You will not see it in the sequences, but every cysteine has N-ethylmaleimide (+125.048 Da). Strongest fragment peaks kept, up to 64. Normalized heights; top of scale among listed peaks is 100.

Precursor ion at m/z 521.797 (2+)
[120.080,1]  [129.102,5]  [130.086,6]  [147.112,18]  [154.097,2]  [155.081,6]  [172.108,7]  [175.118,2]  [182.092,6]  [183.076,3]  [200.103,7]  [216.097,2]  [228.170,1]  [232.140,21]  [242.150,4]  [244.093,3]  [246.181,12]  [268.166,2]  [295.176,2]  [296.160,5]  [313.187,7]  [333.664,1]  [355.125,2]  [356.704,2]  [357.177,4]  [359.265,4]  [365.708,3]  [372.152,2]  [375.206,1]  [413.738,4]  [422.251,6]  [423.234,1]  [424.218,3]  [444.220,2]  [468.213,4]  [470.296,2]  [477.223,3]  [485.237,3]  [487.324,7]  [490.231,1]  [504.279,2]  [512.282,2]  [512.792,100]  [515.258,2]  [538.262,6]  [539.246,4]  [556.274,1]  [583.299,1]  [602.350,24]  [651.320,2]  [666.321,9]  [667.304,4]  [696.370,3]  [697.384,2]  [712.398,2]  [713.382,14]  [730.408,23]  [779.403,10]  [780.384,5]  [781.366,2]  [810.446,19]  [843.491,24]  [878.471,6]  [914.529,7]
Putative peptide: QALQDQIVK
Probability: 99%
Competing matches: none
Modified residues: none
Chemical formula: C45H79N13O15
Monoisotopic mass: 1041.5819 Da
Backbone bonds with an ion: 8 of 8
Order not shown by the fragments: none
Assigned peaks:
  147.112 y1
  246.181 y2
  359.265 y3
  487.324 y4
  602.350 y5
  730.408 y6
  365.708 y6^2
  843.491 y7
  422.251 y7^2
  914.529 y8
  200.103 b2
  313.187 b3
  556.274 b5
  129.102 y1-18
  130.086 y1-17
  228.170 y2-18
  470.296 y4-17
  712.398 y6-18
  713.382 y6-17
  356.704 y6-18^2
  413.738 y7-17^2
  182.092 b2-18
  183.076 b2-17
  295.176 b3-18
  296.160 b3-17
  423.234 b4-18
  424.218 b4-17
  538.262 b5-18
  539.246 b5-17
  666.321 b6-18
  667.304 b6-17
  779.403 b7-18
  780.384 b7-17
  878.471 b8-18
  172.108 a2
  512.792 p-18^2
  216.097 internal QD-28
  242.150 internal LQ
  244.093 internal QD
  357.177 internal LQD
  372.152 internal QDQ
  485.237 internal LQDQ

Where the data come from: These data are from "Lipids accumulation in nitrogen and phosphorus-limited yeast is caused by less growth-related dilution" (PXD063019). The study's record names Yarrowia lipolytica and Rhodotorula toruloides. Conditions of this sample: strain: IFO0880; material: cells; method: label-free data-dependent acquisition, Orbitrap Fusion Lumos. Digestion protease: trypsin. Fragmentation was done with HCD.